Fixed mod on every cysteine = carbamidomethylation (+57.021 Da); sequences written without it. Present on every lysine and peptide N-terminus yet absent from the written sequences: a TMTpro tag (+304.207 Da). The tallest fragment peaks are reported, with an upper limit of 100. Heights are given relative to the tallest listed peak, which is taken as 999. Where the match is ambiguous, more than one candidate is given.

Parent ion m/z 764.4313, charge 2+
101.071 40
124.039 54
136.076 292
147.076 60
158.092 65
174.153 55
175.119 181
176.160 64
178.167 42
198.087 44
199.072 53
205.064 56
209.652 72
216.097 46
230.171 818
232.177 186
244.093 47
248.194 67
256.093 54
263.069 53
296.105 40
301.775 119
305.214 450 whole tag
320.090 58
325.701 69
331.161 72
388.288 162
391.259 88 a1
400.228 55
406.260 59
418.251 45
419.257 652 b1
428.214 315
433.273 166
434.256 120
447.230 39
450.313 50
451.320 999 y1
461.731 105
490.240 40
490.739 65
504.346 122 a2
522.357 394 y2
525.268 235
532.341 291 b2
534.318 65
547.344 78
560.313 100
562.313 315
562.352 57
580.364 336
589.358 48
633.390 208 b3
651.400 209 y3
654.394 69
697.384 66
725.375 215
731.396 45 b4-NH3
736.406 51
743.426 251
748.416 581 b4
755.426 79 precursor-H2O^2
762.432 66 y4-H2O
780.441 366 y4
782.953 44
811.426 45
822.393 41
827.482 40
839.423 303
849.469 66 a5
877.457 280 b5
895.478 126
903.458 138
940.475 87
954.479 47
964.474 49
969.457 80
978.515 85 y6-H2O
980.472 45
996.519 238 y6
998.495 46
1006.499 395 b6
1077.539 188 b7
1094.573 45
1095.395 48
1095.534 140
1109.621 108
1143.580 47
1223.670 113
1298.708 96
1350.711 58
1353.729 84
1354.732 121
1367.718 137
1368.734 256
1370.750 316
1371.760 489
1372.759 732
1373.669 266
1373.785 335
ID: NLTDEEAK
Estimated probability: 0.99
Close rivals: nothing close
Mods: only the fixed ones
Theoretical neutral mass: 1526.8437 Da
Matched intensity: 36%
Backbone bonds with an ion: 7 of 7
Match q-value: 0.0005
Neutral mass: 1526.848 Da
Residues the ladder does not order: none

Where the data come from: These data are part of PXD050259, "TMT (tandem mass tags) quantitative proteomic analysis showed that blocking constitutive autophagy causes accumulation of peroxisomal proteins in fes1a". The sample was prepared from Arabidopsis thaliana. Sample details: material: seedlings; medium: MS solid medium. Proteolysis: trypsin. Fragment spectra were generated by HCD and measured on Q Exactive HF.